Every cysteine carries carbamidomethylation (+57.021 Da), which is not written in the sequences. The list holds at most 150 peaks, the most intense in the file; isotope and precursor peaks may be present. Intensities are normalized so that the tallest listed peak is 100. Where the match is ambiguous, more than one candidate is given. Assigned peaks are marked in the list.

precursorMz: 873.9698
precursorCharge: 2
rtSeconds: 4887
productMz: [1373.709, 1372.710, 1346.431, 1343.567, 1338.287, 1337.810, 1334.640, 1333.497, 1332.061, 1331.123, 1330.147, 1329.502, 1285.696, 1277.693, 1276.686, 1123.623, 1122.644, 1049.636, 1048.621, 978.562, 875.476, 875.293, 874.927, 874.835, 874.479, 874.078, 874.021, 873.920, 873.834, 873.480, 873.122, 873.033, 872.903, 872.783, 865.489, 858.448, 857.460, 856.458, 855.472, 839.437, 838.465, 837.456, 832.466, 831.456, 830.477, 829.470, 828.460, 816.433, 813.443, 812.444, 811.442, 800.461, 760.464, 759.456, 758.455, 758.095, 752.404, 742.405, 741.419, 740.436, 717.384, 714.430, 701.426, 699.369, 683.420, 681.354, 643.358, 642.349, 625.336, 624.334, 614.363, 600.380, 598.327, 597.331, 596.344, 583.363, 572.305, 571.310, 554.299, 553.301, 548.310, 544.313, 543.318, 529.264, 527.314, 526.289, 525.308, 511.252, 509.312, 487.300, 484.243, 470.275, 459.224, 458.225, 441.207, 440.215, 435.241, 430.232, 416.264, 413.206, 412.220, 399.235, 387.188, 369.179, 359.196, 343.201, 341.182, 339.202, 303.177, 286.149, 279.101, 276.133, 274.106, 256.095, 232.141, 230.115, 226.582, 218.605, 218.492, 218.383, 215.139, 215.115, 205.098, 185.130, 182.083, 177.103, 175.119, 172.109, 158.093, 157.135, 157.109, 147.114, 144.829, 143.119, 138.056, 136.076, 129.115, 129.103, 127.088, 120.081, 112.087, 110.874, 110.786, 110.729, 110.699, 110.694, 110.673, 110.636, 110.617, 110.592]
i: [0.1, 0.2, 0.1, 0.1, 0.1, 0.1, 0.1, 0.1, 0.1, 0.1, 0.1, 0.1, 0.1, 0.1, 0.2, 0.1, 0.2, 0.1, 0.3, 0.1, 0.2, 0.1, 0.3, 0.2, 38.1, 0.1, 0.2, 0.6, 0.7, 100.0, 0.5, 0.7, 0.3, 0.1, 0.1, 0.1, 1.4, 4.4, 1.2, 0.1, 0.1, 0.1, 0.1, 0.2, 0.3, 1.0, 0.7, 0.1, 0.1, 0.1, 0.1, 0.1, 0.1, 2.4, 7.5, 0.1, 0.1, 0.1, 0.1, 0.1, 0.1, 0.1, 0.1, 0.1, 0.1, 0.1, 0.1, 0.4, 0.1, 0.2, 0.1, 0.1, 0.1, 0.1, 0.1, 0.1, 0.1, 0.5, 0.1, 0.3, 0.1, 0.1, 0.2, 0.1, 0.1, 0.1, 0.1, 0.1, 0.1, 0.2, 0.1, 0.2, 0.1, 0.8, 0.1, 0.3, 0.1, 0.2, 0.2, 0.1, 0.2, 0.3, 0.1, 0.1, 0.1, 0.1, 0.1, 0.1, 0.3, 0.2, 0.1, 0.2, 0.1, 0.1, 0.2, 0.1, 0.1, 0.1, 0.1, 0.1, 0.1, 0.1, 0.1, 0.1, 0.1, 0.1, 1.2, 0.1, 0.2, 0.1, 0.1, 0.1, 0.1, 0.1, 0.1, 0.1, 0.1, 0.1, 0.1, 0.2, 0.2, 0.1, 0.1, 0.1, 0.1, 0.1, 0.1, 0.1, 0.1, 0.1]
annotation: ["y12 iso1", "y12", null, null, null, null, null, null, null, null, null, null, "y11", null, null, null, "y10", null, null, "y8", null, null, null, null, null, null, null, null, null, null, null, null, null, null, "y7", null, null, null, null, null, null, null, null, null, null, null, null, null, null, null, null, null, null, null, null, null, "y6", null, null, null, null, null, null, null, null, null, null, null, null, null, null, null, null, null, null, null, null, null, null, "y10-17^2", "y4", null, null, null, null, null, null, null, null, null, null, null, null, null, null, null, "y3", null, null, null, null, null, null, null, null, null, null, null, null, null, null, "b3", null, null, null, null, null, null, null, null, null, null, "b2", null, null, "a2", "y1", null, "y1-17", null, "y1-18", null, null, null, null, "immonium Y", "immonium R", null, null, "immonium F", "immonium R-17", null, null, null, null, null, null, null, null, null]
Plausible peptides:
  GFAVSYGSLIGFLPYR	90%
Formula: C85H123N19O21 | Precursor error: +6.3 ppm | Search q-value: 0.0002 | Order taken from the database: G1-F2, G7-S8, G11-F12, P14-Y15

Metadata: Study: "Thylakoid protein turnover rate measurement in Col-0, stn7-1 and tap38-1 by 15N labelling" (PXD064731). Sample organism: Arabidopsis thaliana. Sample conditions: strain: Col-0; genotype: wild type; treatment: 15N metabolic labelling. The digest was prepared with trypsin. Note that the data were acquired on Orbitrap Exploris 240 with HCD fragmentation.